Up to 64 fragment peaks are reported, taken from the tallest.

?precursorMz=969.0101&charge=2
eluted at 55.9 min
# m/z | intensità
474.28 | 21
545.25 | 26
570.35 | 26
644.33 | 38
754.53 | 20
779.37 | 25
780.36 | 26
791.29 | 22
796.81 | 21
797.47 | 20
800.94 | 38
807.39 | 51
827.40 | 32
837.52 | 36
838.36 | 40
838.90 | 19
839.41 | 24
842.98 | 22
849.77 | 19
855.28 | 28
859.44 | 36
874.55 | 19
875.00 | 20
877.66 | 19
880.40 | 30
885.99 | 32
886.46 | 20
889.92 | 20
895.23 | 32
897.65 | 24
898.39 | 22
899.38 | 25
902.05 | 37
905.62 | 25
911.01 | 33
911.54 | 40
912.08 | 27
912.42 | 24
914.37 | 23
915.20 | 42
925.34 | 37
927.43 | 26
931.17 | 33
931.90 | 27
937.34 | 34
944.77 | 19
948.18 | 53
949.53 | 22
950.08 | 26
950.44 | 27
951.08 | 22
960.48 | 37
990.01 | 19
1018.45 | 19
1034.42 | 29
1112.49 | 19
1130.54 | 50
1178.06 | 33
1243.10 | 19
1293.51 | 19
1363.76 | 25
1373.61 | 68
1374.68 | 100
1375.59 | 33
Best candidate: FLLAEESLNIYQNLNR (0.90)
Mods: none | Precursor mass error: +0.1 ppm | Explained intensity: 13% | Bonds covered: 5 of 15 | Species: Mus musculus
What each peak is: 644.33 = y5, 807.39 = y6 +Y, 1034.42 = y8 +NI, 1363.76 = y11 +ESL, 838.90 = y14 2+ +LAE, 1130.54 = b10, 1293.51 = b11 +Y, 1112.49 = b10-H2O

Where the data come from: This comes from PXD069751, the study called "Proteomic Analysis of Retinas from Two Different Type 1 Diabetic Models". The material is from Mus musculus. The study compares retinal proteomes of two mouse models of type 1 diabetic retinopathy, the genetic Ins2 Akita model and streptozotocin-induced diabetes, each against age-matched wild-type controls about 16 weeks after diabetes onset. Sample conditions: material: retina. Protein cleavage by trypsin. Run on Orbitrap Eclipse, fragmented with CID. Low-resolution MS/MS; allow 0.5 m/z on fragment masses.